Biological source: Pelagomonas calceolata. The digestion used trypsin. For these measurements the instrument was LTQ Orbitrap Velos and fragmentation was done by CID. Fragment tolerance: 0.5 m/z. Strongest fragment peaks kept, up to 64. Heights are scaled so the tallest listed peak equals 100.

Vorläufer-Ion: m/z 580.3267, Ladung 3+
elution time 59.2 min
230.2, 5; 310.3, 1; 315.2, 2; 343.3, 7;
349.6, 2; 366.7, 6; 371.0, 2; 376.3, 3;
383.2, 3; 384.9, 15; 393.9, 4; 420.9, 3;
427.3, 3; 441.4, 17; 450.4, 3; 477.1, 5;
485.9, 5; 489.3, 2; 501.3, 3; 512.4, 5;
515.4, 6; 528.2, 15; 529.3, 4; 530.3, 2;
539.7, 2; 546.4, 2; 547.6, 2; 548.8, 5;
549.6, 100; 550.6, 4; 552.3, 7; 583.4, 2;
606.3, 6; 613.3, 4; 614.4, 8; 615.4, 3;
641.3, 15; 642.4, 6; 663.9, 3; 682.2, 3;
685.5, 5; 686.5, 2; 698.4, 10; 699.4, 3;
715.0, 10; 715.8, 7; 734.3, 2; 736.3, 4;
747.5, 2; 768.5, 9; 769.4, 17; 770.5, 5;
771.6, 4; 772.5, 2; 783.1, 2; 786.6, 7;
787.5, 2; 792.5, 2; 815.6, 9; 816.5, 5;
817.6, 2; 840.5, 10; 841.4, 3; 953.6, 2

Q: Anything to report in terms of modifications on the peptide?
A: Yes, this peptide carries a TMT 6/10/11-plex tag on the N-terminus.

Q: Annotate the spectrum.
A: {"383.2": "y3 +HAR", "583.4": "y5 +AE", "698.4": "y6 +D", "769.4": "y7 +A", "840.5": "y8 +A", "420.9": "y8++", "953.6": "y9 +L", "528.2": "y10++ +T", "515.4": "b3 +[TMT6plex]-TAL", "685.5": "b5 +VA", "786.6": "b6 +T", "450.4": "b7++ +L", "485.9": "b8++ +A", "783.1": "b14++", "768.5": "b6-H2O", "441.4": "b7-H2O++", "614.4": "b4 or b11++", "686.5": "b5 iso1", "699.4": "y6 iso1", "770.5": "y7 iso1", "787.5": "b6 iso1", "841.4": "y8 iso1"}

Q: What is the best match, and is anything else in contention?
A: [TMT6plex]-TALVATLAADAEHAR
Match probability: 99%

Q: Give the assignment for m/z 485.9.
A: The peak at m/z 485.9 belongs to b8++, i.e. the first 8 residues (TALVATLA), charge 2+.

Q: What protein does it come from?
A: Kinesin-like protein (PECAL_3P07090, A0A8J2WJ12), residues 323 to 337; number of other genes with the same peptide: 1.

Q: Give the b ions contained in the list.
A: b3, b5, b6, b7, b8 and b14.

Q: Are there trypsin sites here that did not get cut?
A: No site was missed.